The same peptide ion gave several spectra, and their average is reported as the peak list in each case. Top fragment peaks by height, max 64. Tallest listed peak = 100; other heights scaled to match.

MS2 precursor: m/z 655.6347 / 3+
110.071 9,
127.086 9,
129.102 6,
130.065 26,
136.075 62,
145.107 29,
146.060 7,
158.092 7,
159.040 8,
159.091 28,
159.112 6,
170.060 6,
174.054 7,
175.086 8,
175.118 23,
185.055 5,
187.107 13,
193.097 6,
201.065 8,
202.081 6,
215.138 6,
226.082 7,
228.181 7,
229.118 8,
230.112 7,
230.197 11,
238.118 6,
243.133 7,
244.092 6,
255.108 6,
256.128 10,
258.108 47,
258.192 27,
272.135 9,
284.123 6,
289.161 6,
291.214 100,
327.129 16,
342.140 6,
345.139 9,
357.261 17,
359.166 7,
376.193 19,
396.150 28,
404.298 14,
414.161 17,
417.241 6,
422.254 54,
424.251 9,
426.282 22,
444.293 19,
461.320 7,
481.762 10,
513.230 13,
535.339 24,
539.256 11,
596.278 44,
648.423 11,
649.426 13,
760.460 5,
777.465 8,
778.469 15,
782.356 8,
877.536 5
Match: [iTRAQ4plex]-LVSW[Oxidation]YDNEW[Oxidation]GYSNR 0.99
PTMs: an iTRAQ 4-plex tag on the N-terminus, oxidation on W4 and oxidation on W9
Molecular formula: C86[13C]3H121N22[15N]O28
Theoretical neutral mass: 1963.8822 Da
Share of listed intensity explained: 35%
Peak annotations:
110.071 9 "?",
127.086 9 "?",
129.102 6 "?",
130.065 26 "?",
136.075 62 "Y immonium",
145.107 29 "cleaved tag",
146.060 7 "?",
158.092 7 "y1-NH3",
159.040 8 "?",
159.091 28 "W immonium",
159.112 6 "?",
170.060 6 "?",
174.054 7 "?",
175.086 8 "?",
175.118 23 "y1",
185.055 5 "?",
187.107 13 "?",
193.097 6 "?",
201.065 8 "?",
202.081 6 "?",
215.138 6 "?",
226.082 7 "?",
228.181 7 "?",
229.118 8 "?",
230.112 7 "?",
230.197 11 "a1",
238.118 6 "?",
243.133 7 "?",
244.092 6 "?",
255.108 6 "?",
256.128 10 "?",
258.108 47 "?",
258.192 27 "b1",
272.135 9 "y2-NH3",
284.123 6 "?",
289.161 6 "y2",
291.214 100 "?",
327.129 16 "?",
342.140 6 "?",
345.139 9 "?",
357.261 17 "b2",
359.166 7 "y3-NH3",
376.193 19 "y3",
396.150 28 "?",
404.298 14 "?",
414.161 17 "?",
417.241 6 "?",
422.254 54 "?",
424.251 9 "?",
426.282 22 "b3-H2O",
444.293 19 "b3",
461.320 7 "?",
481.762 10 "?",
513.230 13 "?",
535.339 24 "?",
539.256 11 "y4",
596.278 44 "y5",
648.423 11 "?",
649.426 13 "?",
760.460 5 "?",
777.465 8 "?",
778.469 15 "?",
782.356 8 "?",
877.536 5 "?"

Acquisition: organism=Plasmodium falciparum. Fragmentation technique: HCD.